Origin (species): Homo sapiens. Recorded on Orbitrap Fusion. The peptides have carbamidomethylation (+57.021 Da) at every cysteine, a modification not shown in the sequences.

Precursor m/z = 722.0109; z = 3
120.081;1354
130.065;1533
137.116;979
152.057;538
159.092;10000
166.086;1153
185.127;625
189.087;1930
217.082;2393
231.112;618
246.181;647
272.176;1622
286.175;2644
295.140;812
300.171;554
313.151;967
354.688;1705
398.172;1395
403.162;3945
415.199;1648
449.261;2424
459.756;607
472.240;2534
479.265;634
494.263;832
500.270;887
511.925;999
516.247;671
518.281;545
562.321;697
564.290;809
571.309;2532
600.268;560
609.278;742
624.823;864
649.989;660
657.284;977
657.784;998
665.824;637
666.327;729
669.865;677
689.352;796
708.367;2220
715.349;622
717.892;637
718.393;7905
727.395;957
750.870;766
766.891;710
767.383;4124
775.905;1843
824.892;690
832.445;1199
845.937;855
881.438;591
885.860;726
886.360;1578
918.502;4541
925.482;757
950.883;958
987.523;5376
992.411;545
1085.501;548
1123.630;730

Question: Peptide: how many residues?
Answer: Residue count: 18.

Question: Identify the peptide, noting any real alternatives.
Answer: SEWLDPSQK(+8.01)S(+79.97)PLHVGETR(+10.01), 99%

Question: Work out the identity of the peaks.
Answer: immonium W at 159.092, y1 at 185.127, a2 at 189.087, b2 at 217.082, int. WL-CO at 272.176, y2 at 286.175, int. PSQ-H2O at 295.140, int. WL at 300.171, int. PSQ at 313.151, y6²⁺ at 354.688, b3 at 403.162, int. WLD at 415.199, int. PSQK(+8.01) at 449.261, y8²⁺ at 459.756, y4 at 472.240, y9-H3PO4²⁺ at 494.263, b4 at 516.247, y10-H3PO4²⁺ at 562.321, y5 at 571.309, y16³⁺ at 649.989, y11-H2O²⁺ at 666.327, y12-H3PO4²⁺ at 669.865, p-H3PO4³⁺ at 689.352, y6 at 708.367, y13-H3PO4²⁺ at 718.393, y13²⁺ at 767.383, y14-H3PO4²⁺ at 775.905, y14²⁺ at 824.892, y15-H3PO4²⁺ at 832.445, y15²⁺ at 881.438, y8 at 918.502, y16-H3PO4²⁺ at 925.482, y9-H3PO4 at 987.523, y9 at 1085.501, y10-H3PO4 at 1123.630